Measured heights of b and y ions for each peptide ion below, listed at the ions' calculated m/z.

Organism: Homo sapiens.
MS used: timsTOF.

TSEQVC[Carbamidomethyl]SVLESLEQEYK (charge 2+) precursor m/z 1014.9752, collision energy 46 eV
318.130: 38 "b3"
439.219: 17 "y3"
446.188: 42 "b4"
545.257: 74 "b5"
705.287: 83 "b6"
792.319: 95 "b7"
809.404: 100 "y6"
896.436: 95 "y7"
1025.479: 59 "y8"
1138.563: 30 "y9"

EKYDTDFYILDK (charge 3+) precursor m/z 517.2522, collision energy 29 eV
244.658: 49 "y4^2"
258.145: 67 "b2"
262.140: 24 "y2"
375.224: 100 "y3"
421.208: 44 "b3"
488.308: 76 "y4"
536.235: 80 "b4"
637.283: 40 "b5"
651.371: 65 "y5"
752.310: 51 "b6"
798.440: 67 "y6"
899.378: 18 "b7"
913.467: 87 "y7"

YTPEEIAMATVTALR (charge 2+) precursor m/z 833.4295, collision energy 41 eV
265.118: 37 "b2"
460.288: 100 "y4"
559.356: 38 "y5"
620.256: 63 "b5"
660.404: 89 "y6"
731.441: 74 "y7"
733.340: 70 "b6"
862.482: 47 "y8"
933.519: 65 "y9"
935.418: 49 "b8"
1046.603: 61 "y10"
1175.645: 50 "y11"
1304.688: 72 "y12"
1401.741: 9 "y13"

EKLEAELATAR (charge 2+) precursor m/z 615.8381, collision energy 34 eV
258.145: 33 "b2"
347.204: 42 "y3"
371.229: 22 "b3"
418.241: 54 "y4"
500.271: 43 "b4"
531.325: 78 "y5"
571.309: 12 "b5"
660.367: 100 "y6"
700.351: 20 "b6"
731.405: 84 "y7"
813.435: 11 "b7"
860.447: 86 "y8"
884.472: 15 "b8"
973.531: 56 "y9"
985.520: 29 "b9"
1101.626: 5 "y10"

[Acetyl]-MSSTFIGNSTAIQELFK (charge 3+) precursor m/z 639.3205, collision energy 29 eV
294.181: 18 "y2"
332.687: 83 "y5^2"
389.229: 46 "y6^2"
407.265: 28 "y3"
475.271: 85 "y8^2"
518.787: 41 "y9^2"
536.308: 37 "y4"
604.320: 33 "y11^2"
664.366: 100 "y5"
777.451: 91 "y6"
848.488: 90 "y7"
949.535: 54 "y8"
1036.567: 27 "y9"

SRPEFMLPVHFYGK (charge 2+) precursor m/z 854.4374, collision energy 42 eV
367.198: 100 "y3"
651.325: 57 "y5"
748.345: 34 "b6"
847.446: 54 "y7"
861.429: 38 "b7"
1057.550: 45 "b9"
1341.677: 16 "b11"

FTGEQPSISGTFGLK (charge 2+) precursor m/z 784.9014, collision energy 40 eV
306.145: 59 "b3"
317.218: 100 "y3"
435.187: 44 "b4"
464.287: 69 "y4"
563.246: 50 "b5"
660.299: 21 "b6"
709.388: 55 "y7"
822.472: 42 "y8"
860.415: 76 "b8"
909.504: 27 "y9"
1006.557: 32 "y10"